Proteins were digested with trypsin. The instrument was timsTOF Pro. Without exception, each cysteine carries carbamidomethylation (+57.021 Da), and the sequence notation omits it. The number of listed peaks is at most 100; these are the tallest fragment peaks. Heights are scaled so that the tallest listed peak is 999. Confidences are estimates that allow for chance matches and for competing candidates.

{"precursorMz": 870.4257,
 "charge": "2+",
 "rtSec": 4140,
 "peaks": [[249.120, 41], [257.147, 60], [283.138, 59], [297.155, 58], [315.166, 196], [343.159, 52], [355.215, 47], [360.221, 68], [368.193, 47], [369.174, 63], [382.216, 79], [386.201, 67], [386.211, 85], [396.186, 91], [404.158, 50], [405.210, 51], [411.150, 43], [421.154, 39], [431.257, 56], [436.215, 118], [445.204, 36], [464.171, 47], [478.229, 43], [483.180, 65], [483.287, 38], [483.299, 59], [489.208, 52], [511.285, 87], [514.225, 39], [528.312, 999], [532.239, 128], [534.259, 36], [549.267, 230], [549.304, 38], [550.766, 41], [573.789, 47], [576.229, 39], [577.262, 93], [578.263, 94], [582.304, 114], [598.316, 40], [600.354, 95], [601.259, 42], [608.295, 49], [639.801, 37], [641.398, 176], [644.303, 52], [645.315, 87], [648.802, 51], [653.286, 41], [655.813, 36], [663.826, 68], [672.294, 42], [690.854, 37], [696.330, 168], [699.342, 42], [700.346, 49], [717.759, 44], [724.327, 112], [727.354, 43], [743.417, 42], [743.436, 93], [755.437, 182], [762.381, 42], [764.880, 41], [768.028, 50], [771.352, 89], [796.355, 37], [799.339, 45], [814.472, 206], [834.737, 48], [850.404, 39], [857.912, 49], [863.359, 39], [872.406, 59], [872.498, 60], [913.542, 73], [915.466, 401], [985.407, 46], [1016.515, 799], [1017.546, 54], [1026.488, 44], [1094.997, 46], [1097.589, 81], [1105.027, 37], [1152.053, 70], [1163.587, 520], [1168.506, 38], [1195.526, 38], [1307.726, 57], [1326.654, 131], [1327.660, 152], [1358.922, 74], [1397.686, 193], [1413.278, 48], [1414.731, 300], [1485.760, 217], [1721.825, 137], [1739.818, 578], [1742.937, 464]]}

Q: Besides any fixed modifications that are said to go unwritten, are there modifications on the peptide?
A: No modification to report.

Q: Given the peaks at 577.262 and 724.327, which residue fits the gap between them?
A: Difference 147.065, in line with phenylalanine (F) (residue mass 147.068).

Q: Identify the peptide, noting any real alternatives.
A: {"GDGIAYFTCNIPANVK": "99%"}

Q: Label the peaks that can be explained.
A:
int. PAN	283.138
a4+	315.166
b4+	343.159
y3+	360.221
b5-H2O+	396.186
int. GIAY	405.210
y4+	431.257
int. TCNI	489.208
y5-NH3+	511.285
y5+	528.312
a6+	549.267
y10-NH3++	573.789
b6+	577.262
y10++	582.304
y6+	641.398
y11++	663.826
a7+	696.330
y12++	699.342
b7+	724.327
y7+	755.437
y8+	915.466
b9+	985.407
y9+	1016.515
y10+	1163.587
b11-NH3+	1195.526
y11+	1326.654
y11+ 13C	1327.660
y12+	1397.686

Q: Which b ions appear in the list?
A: b4, b6, b7 and b9.